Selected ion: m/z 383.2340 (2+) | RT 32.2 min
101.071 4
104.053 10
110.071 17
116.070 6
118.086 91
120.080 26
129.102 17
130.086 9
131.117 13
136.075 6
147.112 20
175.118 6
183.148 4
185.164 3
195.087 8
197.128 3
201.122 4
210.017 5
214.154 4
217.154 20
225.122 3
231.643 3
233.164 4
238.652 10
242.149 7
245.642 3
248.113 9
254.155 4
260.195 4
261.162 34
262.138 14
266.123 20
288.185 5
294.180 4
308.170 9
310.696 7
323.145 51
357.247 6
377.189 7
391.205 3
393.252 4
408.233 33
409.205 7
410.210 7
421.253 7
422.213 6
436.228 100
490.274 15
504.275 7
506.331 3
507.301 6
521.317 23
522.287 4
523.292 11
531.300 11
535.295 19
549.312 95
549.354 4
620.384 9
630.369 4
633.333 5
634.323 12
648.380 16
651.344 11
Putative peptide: GAHGIIVV
Probability correct: 0.98
Modified residues: none | Calculated mass: 764.4545 Da | Matched intensity: 58% | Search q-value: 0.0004 | Neutral mass: 764.453 Da | Peptide ends: one end was not made by the enzyme
Identified fragments:
* 118.086 = y1+ +V
* 217.154 = y2+ +V
* 266.123 = b3+ +GAH
* 323.145 = b4+ +G
* 436.228 = b5+ +I
* 549.312 = b6+ +I
* 648.380 = b7+ +V
* 248.113 = b3-H2O+
* 531.300 = b6-H2O+
* 630.369 = b7-H2O+
* 101.071 = a2+
* 408.233 = a5+
* 521.317 = a6+
* 620.384 = a7+
* 195.087 = internal HG
* 308.170 = internal HGI
* 421.253 = internal HGII
* 110.071 = imm(H)

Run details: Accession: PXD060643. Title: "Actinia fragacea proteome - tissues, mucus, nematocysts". Sampled organism(s): Actinia fragacea. Conditions of this sample: extract: SDT buffer protein extract, trypsin digest. The sample was digested using trypsin. The instrument was Q Exactive HF, and the fragmentation method was HCD.